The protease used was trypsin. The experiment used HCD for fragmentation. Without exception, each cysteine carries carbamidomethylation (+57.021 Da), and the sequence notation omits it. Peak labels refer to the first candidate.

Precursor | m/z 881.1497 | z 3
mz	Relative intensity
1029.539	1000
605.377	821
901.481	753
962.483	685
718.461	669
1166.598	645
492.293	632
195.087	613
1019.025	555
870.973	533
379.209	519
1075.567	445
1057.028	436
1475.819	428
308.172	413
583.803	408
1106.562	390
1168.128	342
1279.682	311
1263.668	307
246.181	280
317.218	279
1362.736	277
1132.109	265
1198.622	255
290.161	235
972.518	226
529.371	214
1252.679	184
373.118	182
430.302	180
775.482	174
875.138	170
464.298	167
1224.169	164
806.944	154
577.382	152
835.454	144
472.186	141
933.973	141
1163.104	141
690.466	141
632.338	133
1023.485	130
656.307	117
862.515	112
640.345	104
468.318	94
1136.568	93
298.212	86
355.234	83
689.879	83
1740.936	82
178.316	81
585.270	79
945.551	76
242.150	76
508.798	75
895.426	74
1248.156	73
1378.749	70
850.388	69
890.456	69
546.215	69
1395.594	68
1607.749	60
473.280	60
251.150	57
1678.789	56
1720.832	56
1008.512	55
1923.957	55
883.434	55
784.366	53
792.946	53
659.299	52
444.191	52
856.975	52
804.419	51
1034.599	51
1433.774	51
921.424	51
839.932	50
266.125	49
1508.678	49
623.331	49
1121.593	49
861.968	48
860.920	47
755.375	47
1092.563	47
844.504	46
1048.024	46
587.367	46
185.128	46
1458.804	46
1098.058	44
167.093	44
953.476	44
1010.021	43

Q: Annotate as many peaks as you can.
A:
246.181,y2
317.218,y3
430.302,y4
529.371,y5
901.481,y8
972.518,y9
1029.539,y10
1166.598,y11
583.803,y11++
1279.682,y12
640.345,y12++
1378.749,y13
689.879,y13++
839.932,y16++
890.456,y17++
933.973,y18++
1923.957,y19
962.483,y19++
1019.025,y20++
1075.567,y21++
1132.109,y22++
1224.169,y24++
1252.679,y25++
195.087,b2
308.172,b3
379.209,b4
492.293,b5
605.377,b6
718.461,b7
775.482,b8
862.515,b9
1034.599,b11
1263.668,b13
632.338,b13++
1362.736,b14
1475.819,b15
806.944,b16++
835.454,b17++
1740.936,b18
870.973,b18++
1057.028,b21++
1106.562,b22++
1163.104,b23++
1198.622,b24++
1248.156,b25++
953.476,y19-H2O++
1010.021,y20-H2O++
290.161,b3-H2O
587.367,b6-H2O
844.504,b9-H2O
945.551,b10-H2O
473.280,b10-H2O++
508.798,b11-H2O++
623.331,b13-H2O++
1458.804,b15-NH3
861.968,b18-H2O++
1048.024,b21-H2O++
1098.058,b22-NH3++
167.093,a2
464.298,a5
577.382,a6
690.466,a7
875.138,prec-H2O+++
185.128,LA internal
242.150,GLA internal
251.150,LH internal
266.125,HGA internal
298.212,LAL internal
355.234,GLAL internal
373.118,PCD internal
472.186,PCDV internal
585.270,PCDVL internal
656.307,PCDVLA internal

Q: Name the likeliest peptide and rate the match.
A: {"HGLALLLGSTANDVLHGAPCDVLAVK": "90%"}

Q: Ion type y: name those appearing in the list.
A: y2, y3, y4, y5, y8, y9, y10, y11, y12, y13, y16, y17, y18, y19, y20, y21, y22, y24 and y25.

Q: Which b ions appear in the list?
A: b2, b3, b4, b5, b6, b7, b8, b9, b11, b13, b14, b15, b16, b17, b18, b21, b22, b23, b24 and b25.